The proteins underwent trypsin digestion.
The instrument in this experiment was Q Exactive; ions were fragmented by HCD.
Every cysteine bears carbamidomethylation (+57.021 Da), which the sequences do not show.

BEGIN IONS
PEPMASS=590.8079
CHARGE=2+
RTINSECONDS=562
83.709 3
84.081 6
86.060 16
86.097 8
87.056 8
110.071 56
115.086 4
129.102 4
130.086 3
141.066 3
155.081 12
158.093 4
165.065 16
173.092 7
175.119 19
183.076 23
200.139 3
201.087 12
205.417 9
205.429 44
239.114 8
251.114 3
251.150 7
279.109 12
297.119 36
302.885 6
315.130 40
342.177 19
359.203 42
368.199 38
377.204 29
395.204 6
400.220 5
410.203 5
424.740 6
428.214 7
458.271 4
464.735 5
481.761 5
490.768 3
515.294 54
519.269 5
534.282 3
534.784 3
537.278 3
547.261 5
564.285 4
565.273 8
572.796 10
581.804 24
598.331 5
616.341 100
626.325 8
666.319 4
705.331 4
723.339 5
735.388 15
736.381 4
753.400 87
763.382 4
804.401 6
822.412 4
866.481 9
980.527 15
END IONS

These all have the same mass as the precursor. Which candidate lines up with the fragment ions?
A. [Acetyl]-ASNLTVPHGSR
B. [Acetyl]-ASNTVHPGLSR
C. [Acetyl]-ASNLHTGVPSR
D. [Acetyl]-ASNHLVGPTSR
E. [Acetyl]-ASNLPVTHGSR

[Acetyl]-ASNLHTGVPSR, listed as C. Matched b and y ions per candidate: 10 for A, 7 for B, 18 for C, 9 for D and 10 for E.

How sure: 90%
Peaks accounted for: 86.06 -> a1, 86.10 -> imm(L/I), 87.06 -> imm(N), 110.07 -> imm(H), 158.09 -> y1-17, 173.09 -> a2, 175.12 -> y1, 183.08 -> b2-18, 201.09 -> b2, 239.11 -> HT internal, 251.15 -> LH internal, 297.12 -> b3-18, 315.13 -> b3, 342.18 -> y3-17, 359.20 -> y3, 368.20 -> y7-18(2+), 377.20 -> y7(2+), 395.20 -> HTGV internal, 400.22 -> a4, 410.20 -> b4-18, 424.74 -> y8-18(2+), 428.21 -> b4, 458.27 -> y4, 481.76 -> y9-18(2+), 490.77 -> y9(2+), 515.29 -> y5, 534.28 -> y10(2+), 534.78 -> y10(2+) 13C, 537.28 -> a5, 547.26 -> b5-18, 565.27 -> b5, 581.80 -> parent-18(2+), 598.33 -> y6-18, 616.34 -> y6, 666.32 -> b6, 705.33 -> b7-18, 723.34 -> b7, 735.39 -> y7-18, 753.40 -> y7, 804.40 -> b8-18, 822.41 -> b8, 866.48 -> y8, 980.53 -> y9